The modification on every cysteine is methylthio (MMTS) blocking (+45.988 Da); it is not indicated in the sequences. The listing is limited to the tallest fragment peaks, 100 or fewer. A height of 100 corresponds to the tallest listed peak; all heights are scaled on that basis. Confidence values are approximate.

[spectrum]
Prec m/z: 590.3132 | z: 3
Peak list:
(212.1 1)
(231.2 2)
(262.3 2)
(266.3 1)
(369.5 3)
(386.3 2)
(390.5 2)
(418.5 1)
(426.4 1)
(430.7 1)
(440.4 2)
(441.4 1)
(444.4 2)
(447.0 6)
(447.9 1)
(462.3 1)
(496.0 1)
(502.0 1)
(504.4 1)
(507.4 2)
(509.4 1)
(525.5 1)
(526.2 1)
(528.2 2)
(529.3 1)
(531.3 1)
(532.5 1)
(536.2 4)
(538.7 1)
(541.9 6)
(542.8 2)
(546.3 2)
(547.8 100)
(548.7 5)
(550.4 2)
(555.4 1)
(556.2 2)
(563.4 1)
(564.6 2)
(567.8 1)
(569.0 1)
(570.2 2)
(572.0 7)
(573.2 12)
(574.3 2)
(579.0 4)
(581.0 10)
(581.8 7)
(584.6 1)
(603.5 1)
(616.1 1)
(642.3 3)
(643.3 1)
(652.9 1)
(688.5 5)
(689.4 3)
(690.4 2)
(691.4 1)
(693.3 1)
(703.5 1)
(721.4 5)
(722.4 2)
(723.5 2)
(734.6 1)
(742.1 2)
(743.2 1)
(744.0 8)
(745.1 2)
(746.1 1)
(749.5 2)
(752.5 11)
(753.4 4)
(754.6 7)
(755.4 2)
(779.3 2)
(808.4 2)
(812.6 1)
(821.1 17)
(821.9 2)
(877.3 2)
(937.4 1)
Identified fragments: 262.3 [y2] | 447.0 [y7²⁺] | 528.2 [y4] | 547.8 [y14³⁺] | 642.3 [y5] | 643.3 [y5+i] | 688.5 [y12²⁺] | 752.5 [y13²⁺] | 754.6 [b13²⁺] | 821.1 [y14²⁺] | 877.3 [b8]
Best candidate: KHQAVLAEIHNHESR (firm)
Formula: C75H121N27O23; Theoretical neutral mass: 1767.9129 Da; Error: +2.8 ppm; Backbone bonds with an ion: 7 of 14; Protein match: SH3 domain-containing protein (BEMITA_LOCUS3371, A0A9P0CBB6); Species: Bemisia tabaci; Precursor neutral mass: 1767.918 Da

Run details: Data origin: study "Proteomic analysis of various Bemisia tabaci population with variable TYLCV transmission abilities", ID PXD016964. In terms of species, the sample is from Bemisia tabaci. The sample: material: whole adult insects; medium: cotton seedlings. The sample was digested using trypsin. Instrument: LTQ Orbitrap Velos. Fragment tolerance: 0.5 m/z.